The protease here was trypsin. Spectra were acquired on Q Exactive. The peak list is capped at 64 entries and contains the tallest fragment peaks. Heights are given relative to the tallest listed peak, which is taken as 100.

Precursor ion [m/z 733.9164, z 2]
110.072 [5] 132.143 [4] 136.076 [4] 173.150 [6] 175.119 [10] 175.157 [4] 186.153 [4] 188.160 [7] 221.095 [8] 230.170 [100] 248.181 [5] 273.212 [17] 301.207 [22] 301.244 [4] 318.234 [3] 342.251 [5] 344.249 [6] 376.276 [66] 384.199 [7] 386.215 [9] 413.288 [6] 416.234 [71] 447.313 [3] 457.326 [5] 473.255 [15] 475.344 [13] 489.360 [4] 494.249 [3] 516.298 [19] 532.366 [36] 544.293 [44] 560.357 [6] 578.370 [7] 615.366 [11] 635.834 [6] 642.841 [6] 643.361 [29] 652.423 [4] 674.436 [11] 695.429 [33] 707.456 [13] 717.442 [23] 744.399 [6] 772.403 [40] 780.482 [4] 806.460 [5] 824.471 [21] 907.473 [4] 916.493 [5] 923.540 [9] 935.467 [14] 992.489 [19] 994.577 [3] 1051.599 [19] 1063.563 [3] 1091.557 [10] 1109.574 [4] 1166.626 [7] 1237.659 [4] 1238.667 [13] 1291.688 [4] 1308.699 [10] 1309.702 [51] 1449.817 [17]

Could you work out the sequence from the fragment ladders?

Precursor m/z 733.9164, charge 2+, neutral mass 1465.818 Da.

Start at 19.018 (water plus a proton) and follow the y series from the C-terminus:
y1 376.276: +357.258 = K(+229.16)
y2 475.344: +99.068 = V
y3 532.366: +57.022 = G
y4 695.429: +163.063 = Y
y5 824.471: +129.042 = E
y6 923.540: +99.069 = V
y7 994.577: +71.037 = A
y8 1051.599: +57.022 = G
y9 1166.626: +115.027 = D
The gap from the last y ion to the whole peptide (MH+) is 300.20, which corresponds to A with the terminal +229.16

Reading the b ions from the N-terminus, with a proton (1.007) as the start:
b1 301.207: +300.200 = A with the terminal +229.16
b2 416.234: +115.027 = D
b3 473.255: +57.021 = G
b4 544.293: +71.038 = A
b5 643.361: +99.068 = V
b6 772.403: +129.042 = E
b7 935.467: +163.064 = Y
b8 992.489: +57.022 = G
b9 1091.557: +99.068 = V
The gap from the last b ion to the whole peptide (MH+, less water) is 357.26, which corresponds to K(+229.16)

The sequence assigned to this spectrum is [TMT6plex]-ADGAVEYGVK[TMT6plex], and its computed mass is 1465.818 Da.

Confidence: confident, 99%
Marked peaks:
- 230.170: intact tag
- 416.234: b(2)
- 376.276: y(1)
- 544.293: b(4)
- 772.403: b(6)
- 532.366: y(3)
- 695.429: y(4)
- 643.361: b(5)
- 301.207: b(1)
- 824.471: y(5)
- 516.298: a(4)
- 992.489: b(8)
- 1051.599: y(8)
- 273.212: a(1)
- 473.255: b(3)
- 935.467: b(7)
- 475.344: y(2)
- 615.366: a(5)
- 1091.557: b(9)
- 923.540: y(6)
- 1166.626: y(9)
- 806.460: y(5)-H2O
- 136.076: imm Y
- 907.473: a(7)
- 1063.563: a(9)
- 994.577: y(7)